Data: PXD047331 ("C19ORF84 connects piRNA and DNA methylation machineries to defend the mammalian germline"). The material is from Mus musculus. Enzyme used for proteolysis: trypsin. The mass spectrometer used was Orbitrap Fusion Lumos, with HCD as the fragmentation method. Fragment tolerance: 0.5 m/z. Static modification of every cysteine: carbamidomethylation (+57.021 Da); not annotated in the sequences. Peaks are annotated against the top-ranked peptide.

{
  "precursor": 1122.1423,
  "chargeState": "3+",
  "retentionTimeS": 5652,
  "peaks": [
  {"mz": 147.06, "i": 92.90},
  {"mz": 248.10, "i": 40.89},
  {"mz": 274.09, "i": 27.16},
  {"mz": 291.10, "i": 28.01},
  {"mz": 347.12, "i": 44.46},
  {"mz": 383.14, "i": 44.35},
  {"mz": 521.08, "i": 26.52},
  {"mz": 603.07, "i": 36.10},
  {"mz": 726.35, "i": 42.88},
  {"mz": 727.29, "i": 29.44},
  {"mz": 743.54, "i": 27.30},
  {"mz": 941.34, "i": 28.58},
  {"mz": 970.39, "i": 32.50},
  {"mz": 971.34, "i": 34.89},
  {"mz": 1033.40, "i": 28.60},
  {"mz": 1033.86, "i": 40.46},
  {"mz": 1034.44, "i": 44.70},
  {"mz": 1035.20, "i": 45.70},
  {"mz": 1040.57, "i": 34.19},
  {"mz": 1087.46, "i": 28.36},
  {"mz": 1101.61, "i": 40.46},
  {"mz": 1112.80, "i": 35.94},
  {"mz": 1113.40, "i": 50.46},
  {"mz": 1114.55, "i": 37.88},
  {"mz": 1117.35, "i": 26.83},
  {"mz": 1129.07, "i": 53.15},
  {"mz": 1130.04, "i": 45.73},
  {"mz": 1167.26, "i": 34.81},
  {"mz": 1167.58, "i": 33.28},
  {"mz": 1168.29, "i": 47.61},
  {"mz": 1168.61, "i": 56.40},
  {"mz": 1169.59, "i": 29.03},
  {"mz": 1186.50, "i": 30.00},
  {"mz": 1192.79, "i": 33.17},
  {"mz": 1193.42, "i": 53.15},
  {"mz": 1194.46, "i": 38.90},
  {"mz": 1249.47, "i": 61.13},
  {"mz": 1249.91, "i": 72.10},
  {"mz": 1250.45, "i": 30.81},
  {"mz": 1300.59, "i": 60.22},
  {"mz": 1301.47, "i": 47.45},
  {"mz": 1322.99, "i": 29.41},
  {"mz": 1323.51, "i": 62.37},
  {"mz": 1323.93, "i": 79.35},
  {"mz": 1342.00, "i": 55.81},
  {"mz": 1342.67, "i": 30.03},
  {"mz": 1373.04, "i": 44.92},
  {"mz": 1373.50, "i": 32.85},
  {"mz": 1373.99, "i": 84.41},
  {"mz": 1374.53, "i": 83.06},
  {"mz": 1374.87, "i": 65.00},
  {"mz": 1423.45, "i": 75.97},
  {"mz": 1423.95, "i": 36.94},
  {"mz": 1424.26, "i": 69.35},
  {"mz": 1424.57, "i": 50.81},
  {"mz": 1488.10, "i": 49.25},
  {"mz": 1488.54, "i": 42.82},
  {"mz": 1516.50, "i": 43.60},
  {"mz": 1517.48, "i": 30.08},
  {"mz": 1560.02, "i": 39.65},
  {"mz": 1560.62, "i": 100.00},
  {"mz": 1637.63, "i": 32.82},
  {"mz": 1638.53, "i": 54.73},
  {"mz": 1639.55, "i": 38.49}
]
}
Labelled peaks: 147.06 y1 +K, 971.34 y9, 1167.58 y11 +PV, 1637.63 y15, 941.34 y17 2+ +DK, 1033.86 y20 2+ +GAG, 1112.80 y22 2+ +SA, 1192.79 y23 2+ +C, 1249.47 y24 2+ +L, 1322.99 y25 2+ +M(+15.99), 1373.04 y26 2+ +T, 248.10 b2 +SC, 521.08 b5 +SGE, 1087.46 y31-H2O 3+ or y31-NH3 3+
Top candidate: SCSGEVTM(+15.99)LCSAGAGDKPEEDPVSSEESTGFK
Confidence in the match: good
Mods: oxidation on M8
Mass error: -0.4 ppm
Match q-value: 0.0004
Protein match: PWWP domain-containing DNA repair factor 3A (Pwwp3a, Q6DID5)
Residues: 322-353
Measured neutral mass: 3363.405 Da
Order not shown by the fragments: S1-C2, S3-E5, S11-A12, G13-G15, D16-K17, P18-D21, P22-V23, S24-F31